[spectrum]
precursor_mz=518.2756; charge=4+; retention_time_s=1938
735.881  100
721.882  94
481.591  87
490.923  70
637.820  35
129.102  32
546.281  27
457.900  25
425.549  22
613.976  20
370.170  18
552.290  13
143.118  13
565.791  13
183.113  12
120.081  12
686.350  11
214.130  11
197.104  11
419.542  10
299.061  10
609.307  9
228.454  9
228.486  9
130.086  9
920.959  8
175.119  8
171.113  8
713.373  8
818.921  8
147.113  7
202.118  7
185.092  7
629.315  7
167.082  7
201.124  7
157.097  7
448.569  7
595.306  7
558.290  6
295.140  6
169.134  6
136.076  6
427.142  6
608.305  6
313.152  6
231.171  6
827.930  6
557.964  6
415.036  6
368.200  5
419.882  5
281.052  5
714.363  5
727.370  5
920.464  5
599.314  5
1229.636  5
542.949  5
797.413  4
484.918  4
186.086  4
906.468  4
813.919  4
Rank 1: GRPPRTPSGSHSGPVPSQGLV [90%]
Elemental formula: C88H144N30O28
Error: -1.6 ppm
Bond coverage: 8 of 20
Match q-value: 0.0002
Protein: Probable ATP-dependent RNA helicase DDX49 (DDX49, Q9Y6V7)
Taxon: Homo sapiens
Order not shown by the fragments: G1-R2, P3-H11, P16-S17, Q18-G19, L20-V21
Ions assigned:
231.171: y2
214.130: b2
565.791: b11 2+
609.307: b12 2+
637.820: b13 2+
425.549: b13 3+
686.350: b14 2+
457.900: b14 3+
735.881: b15 2+
490.923: b15 3+
827.930: b17 2+
552.290: b17 3+
920.464: b19 2+
613.976: b19 3+
197.104: b2-NH3
629.315: b13-NH3 2+
727.370: b15-NH3 2+
818.921: b17-H2O 2+
143.118: internal GL-CO
157.097: internal PS-CO
167.082: internal PS-H2O
171.113: internal GL
185.092: internal PS
186.086: internal QG
295.140: internal PSQ-H2O
313.152: internal PSQ
370.170: internal PSQG
920.959: b19 2+ 13C

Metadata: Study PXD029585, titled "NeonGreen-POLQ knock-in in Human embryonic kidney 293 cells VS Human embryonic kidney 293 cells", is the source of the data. Origin (species): Homo sapiens. Experimental condition: strain: HEK-293T; material: nuclear extract; extract: mNeonGreen-Trap immunoprecipitation. Protease used: trypsin. The spectra come from Orbitrap Exploris 480, and fragmentation was by HCD.